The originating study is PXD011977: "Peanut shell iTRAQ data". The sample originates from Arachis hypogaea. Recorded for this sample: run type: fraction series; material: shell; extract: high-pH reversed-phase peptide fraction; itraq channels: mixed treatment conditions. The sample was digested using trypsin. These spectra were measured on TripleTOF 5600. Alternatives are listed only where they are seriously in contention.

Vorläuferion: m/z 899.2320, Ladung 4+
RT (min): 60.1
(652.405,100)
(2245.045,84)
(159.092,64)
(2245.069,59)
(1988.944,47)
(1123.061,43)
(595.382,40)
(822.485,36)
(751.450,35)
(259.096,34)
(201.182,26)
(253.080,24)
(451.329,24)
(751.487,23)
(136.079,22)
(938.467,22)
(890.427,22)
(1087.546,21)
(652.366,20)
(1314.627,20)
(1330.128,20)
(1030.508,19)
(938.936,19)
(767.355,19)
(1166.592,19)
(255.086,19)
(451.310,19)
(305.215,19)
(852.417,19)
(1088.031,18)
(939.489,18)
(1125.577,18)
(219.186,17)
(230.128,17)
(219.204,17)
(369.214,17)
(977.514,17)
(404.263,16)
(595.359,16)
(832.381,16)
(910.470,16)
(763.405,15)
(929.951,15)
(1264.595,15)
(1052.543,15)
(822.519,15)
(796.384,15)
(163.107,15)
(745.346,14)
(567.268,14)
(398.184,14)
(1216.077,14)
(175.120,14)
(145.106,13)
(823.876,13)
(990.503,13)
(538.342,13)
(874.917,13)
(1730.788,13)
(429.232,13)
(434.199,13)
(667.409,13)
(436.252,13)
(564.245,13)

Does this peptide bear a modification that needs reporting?
The answer is yes: an iTRAQ 8-plex tag on the N-terminus and an iTRAQ 8-plex tag on K27.

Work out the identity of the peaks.
451.310: y1+ +K(itraq8), 538.342: y2+ +S, 595.382: y3+ +G, 652.405: y4+ +G, 751.450: y5+ +V, 822.485: y6+ +A, 436.252: b1+ +(itraq8)-M, 767.355: b10++, 823.876: b11++ +L, 1988.944: b14+ +TQL, 1030.508: b15++ +A, 1087.546: b16++ +N, 2245.069: b17+ +A, 1123.061: b17++, 1216.077: b18++ +W, 1330.128: b20++ +LD, 1730.788: b12-NH3+, 929.951: b13-NH3++, 159.092: immonium W

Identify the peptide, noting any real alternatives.
(itraq8)-MMQQIDEDHTLTQLANAWLDLAVGGSK(itraq8), 0.99